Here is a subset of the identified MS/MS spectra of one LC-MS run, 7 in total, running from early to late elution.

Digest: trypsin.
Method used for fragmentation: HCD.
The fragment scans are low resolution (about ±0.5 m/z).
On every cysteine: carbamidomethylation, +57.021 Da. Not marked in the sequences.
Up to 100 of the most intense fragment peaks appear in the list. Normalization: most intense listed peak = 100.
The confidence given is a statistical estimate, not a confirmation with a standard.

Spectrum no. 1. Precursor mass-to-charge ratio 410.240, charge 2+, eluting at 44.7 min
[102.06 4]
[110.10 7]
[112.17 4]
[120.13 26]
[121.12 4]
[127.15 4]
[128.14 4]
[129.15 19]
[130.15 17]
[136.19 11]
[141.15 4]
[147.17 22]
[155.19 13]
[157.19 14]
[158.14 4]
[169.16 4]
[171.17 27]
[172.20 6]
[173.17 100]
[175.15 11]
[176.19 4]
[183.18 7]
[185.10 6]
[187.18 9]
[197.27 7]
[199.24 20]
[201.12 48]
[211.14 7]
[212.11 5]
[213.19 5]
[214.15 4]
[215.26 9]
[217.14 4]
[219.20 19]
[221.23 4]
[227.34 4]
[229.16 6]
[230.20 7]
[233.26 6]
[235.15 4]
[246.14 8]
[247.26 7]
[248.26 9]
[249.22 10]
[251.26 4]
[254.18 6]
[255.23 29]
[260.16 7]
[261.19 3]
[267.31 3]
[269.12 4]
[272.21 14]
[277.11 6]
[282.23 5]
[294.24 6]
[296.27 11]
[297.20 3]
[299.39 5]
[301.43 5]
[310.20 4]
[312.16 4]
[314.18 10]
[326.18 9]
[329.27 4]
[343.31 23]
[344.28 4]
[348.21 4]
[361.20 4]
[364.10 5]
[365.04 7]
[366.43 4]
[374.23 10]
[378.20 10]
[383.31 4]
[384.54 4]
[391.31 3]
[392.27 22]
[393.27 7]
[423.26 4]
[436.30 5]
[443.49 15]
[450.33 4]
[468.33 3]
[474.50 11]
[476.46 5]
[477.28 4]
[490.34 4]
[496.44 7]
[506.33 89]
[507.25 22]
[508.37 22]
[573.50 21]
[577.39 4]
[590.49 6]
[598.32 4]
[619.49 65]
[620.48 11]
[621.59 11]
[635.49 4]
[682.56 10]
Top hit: SLIYAPR
Estimated probability: 0.99
Other candidates: -
Modifications: none; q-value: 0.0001; Precursor neutral mass: 818.465 Da
Explained peaks: a2 = 173.17; y4 = 506.33; y5 = 619.49; b2 = 201.12; y2-17 = 255.23; y3 = 343.31; y4+i = 507.25; y1-18 = 157.19; y2 = 272.21; y1 = 175.15; b3-18 = 296.27; Imm-Y = 136.19; y5+i = 620.48; b3 = 314.18; y3-17 = 326.18; b2-18 = 183.18

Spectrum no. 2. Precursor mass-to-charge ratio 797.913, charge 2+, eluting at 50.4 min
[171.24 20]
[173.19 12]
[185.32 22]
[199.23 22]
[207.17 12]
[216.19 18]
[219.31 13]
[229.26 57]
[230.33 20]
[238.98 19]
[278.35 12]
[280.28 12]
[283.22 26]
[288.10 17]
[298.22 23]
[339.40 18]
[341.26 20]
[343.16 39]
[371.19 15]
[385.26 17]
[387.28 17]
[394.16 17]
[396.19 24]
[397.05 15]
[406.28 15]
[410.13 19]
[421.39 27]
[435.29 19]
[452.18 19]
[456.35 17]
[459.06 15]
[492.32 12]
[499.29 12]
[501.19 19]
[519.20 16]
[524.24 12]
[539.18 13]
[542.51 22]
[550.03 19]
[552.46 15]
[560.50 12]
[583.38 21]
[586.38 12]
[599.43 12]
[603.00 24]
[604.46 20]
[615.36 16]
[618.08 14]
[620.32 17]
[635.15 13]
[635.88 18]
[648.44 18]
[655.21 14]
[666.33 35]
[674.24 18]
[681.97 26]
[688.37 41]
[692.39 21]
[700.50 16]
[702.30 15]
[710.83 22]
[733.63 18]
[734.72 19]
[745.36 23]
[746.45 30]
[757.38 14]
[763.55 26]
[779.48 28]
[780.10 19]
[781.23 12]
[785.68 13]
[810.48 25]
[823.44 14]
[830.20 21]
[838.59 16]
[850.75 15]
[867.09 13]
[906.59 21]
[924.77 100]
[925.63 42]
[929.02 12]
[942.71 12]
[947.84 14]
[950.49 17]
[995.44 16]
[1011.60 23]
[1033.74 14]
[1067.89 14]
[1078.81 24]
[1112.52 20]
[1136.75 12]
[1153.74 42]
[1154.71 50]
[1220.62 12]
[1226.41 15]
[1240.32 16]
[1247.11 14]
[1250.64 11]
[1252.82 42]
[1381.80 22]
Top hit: AEAAVSAAPNNPDVLR
Estimated probability: 0.90
Other candidates: -
Modifications: none; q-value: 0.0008; Precursor neutral mass: 1593.811 Da
Explained peaks: y8 = 924.77; y8+i = 925.63; y11 = 1153.74; y12 = 1252.82; b4 = 343.16; y3 = 387.28; y5 = 599.43; a2 = 173.19

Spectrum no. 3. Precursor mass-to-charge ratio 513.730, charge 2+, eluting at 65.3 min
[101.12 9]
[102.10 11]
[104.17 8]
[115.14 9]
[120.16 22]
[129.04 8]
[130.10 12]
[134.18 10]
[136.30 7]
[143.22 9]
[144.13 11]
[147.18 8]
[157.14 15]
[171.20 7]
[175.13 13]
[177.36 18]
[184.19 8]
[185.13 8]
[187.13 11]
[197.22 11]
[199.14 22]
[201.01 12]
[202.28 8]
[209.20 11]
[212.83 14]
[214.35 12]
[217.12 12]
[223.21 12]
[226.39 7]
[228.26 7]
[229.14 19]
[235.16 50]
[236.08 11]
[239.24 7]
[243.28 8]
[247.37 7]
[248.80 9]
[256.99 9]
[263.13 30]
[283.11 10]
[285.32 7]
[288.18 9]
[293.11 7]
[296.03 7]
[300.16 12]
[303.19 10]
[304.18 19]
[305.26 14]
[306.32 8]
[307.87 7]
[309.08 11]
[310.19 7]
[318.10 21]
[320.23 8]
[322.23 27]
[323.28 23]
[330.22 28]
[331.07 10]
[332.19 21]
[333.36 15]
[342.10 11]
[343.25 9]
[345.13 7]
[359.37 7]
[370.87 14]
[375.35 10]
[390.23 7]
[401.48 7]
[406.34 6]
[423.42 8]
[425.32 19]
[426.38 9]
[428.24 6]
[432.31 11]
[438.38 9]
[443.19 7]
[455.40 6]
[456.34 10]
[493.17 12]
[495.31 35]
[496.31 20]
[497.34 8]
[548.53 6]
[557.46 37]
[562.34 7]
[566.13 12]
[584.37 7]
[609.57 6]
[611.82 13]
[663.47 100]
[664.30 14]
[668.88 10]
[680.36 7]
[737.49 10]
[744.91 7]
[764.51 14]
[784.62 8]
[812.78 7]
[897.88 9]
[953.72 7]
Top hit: DFTPEDFR
Estimated probability: 0.98
Other candidates: -
Modifications: none; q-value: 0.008; Precursor neutral mass: 1025.445 Da
Explained peaks: y5 = 663.47; a2 = 235.16; b2 = 263.13; y2 = 322.23; Imm-F = 120.16; y5^2 = 332.19; y2-18 = 304.18; y1-18 = 157.14; y5+i = 664.30; y6 = 764.51; y1 = 175.13; y7^2 = 456.34; b4-18 = 443.19; a5 = 562.34

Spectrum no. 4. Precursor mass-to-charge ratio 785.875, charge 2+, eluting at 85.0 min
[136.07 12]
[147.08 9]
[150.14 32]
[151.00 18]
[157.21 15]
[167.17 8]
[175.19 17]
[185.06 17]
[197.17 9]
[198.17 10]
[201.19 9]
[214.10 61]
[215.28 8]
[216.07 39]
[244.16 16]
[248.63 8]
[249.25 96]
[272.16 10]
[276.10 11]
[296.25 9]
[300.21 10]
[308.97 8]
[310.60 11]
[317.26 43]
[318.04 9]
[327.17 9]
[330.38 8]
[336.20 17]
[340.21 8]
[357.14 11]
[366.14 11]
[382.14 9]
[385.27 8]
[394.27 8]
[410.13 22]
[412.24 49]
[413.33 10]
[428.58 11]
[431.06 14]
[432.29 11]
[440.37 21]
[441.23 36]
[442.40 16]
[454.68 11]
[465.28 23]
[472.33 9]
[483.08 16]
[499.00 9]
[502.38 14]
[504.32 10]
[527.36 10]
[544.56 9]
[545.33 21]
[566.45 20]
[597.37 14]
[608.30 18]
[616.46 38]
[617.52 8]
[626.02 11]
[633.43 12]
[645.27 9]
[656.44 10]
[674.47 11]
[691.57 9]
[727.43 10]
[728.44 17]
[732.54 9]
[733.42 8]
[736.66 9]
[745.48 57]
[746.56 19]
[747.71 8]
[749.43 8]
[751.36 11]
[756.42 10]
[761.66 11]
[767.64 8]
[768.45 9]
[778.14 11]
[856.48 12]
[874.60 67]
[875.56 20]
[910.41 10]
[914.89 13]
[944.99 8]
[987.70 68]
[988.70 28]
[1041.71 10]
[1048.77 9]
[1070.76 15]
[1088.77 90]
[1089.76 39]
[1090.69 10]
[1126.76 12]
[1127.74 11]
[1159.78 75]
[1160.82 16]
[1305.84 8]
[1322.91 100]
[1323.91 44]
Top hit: TM(ox)YATLEEAIDAAR
Estimated probability: 0.99
Other candidates: -
Modifications: oxidation on M2; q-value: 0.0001; Precursor neutral mass: 1569.735 Da
Explained peaks: y12 = 1322.91; b2 = 249.25; y10 = 1088.77; y11 = 1159.78; y9 = 987.70; y8 = 874.60; y7 = 745.48; b3 = 412.24; y12+i = 1323.91; y3 = 317.26; y10+i = 1089.76; y6 = 616.46; y9+i = 988.70; b4-18 = 465.28; y5 = 545.33; b5-18 = 566.45; y8+i = 875.56; y7+i = 746.56; y1 = 175.19; y11+i = 1160.82; y1-18 = 157.21; Imm-Y = 136.07; b3+i = 413.33; y6+i = 617.52; b3-18 = 394.27

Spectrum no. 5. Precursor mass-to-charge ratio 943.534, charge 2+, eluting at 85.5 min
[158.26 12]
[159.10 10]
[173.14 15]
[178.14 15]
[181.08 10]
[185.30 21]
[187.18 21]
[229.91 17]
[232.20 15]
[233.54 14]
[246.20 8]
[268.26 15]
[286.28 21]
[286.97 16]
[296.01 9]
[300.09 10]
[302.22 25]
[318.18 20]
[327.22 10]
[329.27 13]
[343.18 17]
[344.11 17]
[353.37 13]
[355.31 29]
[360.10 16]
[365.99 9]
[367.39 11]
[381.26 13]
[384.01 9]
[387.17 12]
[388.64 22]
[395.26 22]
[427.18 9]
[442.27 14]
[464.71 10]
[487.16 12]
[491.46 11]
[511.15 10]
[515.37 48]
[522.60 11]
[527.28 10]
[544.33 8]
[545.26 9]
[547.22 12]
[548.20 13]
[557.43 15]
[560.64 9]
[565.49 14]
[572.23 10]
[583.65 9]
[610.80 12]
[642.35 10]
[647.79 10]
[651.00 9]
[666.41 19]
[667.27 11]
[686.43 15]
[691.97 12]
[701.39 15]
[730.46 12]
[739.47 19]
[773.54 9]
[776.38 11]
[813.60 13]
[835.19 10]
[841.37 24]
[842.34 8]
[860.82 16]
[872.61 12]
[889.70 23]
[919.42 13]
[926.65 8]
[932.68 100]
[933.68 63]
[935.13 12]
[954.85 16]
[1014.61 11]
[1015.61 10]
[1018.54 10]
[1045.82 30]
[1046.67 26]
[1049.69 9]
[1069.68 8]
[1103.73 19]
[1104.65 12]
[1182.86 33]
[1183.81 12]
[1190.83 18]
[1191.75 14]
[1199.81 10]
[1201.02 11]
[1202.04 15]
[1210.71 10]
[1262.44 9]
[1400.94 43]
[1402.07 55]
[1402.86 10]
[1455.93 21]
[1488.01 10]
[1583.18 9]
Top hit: IATISPLSGSSSNLGLQIK
Estimated probability: 0.99
Other candidates: -
Modifications: none; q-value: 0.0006; Precursor neutral mass: 1885.053 Da
Explained peaks: y14 = 1400.94; b2 = 185.30; b3 = 286.28; y11 = 1103.73; y12 = 1190.83; b3-18 = 268.26; b6-18 = 565.49; y12+i = 1191.75; y8 = 872.61; y11+i = 1104.65; b11 = 1014.61; y15 = 1488.01

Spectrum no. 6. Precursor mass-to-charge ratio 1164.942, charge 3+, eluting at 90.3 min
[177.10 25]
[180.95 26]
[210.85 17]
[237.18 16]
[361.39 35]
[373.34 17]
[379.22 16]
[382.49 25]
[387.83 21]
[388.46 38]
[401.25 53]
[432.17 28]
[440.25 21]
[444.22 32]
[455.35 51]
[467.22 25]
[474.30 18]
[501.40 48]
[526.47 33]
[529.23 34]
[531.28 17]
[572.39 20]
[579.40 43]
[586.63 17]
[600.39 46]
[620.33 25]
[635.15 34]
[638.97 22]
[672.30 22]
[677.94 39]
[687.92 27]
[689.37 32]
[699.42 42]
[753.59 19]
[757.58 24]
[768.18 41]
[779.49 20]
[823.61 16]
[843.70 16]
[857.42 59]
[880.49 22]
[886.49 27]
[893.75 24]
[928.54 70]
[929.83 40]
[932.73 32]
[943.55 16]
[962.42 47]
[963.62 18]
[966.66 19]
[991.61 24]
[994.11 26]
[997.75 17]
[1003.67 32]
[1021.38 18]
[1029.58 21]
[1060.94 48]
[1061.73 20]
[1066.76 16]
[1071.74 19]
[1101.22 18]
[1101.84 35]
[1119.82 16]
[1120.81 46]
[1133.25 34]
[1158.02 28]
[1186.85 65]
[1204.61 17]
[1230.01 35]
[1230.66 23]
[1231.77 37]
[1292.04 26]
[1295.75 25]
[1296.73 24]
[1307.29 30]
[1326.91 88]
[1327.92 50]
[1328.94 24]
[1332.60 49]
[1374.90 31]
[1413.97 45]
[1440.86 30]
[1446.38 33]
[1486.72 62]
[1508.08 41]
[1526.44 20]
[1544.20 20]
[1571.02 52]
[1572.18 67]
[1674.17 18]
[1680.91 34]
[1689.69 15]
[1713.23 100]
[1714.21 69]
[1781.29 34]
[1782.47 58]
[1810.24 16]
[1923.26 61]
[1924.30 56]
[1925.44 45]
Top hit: VFNAAGQM(ox)THLSTPVPLPTTSPTSLNLTVQPTR
Estimated probability: 0.90
Other candidates: -
Modifications: oxidation on M8; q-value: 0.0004; Precursor neutral mass: 3491.804 Da
Explained peaks: y16 = 1713.23; y12 = 1326.91; y8 = 928.54; y16+i = 1714.21; b11 = 1186.85; y18 = 1923.26; y16^2 = 857.42; y18+i = 1924.30; b15 = 1571.02; y12+i = 1327.92; y4 = 501.40; y18^2 = 962.42; y5 = 600.39; y13 = 1413.97; y11 = 1230.01; b3 = 361.39; b13 = 1374.90; b4 = 432.17; b13^2 = 687.92; y29^3 = 1021.38; y28^3 = 997.75; y3 = 373.34

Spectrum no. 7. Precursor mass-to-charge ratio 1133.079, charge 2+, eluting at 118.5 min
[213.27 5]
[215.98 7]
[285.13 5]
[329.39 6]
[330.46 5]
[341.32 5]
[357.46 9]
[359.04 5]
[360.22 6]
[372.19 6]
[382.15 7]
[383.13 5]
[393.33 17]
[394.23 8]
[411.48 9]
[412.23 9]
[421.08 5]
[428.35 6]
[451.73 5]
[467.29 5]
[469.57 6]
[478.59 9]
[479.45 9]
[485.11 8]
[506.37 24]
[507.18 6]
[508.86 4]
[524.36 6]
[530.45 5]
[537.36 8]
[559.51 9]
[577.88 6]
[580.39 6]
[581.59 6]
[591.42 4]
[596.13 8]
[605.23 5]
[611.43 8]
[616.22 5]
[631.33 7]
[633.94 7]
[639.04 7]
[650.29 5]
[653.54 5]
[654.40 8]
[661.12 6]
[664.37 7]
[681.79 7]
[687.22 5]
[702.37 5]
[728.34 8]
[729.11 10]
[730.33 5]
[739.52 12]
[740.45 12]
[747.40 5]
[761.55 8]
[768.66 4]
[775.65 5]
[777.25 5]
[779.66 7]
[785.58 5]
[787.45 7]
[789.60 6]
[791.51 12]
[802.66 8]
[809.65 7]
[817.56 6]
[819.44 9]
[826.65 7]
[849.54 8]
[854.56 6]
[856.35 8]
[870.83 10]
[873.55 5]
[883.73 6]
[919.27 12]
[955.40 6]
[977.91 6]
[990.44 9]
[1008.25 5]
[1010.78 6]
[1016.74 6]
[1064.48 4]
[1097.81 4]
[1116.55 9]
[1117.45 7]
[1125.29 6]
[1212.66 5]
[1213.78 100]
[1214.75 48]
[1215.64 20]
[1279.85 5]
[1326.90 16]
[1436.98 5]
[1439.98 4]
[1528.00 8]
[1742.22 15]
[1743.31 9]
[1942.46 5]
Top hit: (pyro)-QIVSINTSLIPFLEHDDANR
Estimated probability: 0.99
Other candidates: -
Modifications: cyclisation to pyroglutamate on the N-terminus; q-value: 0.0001; Precursor neutral mass: 2264.143 Da
Explained peaks: y10 = 1213.78; y10+i = 1214.75; b5-18 = 506.37; b4-18 = 393.33; y11 = 1326.90; y15 = 1742.22; y16-18^2 = 919.27; b7 = 739.52; y15+i = 1743.31; b4 = 411.48; y9 = 1116.55; y7 = 856.35; b8-17 = 809.65; b8 = 826.65; y9+i = 1117.45; b5-18+i = 507.18; y3 = 360.22; b5 = 524.36; b12-17 = 1279.85; y12 = 1439.98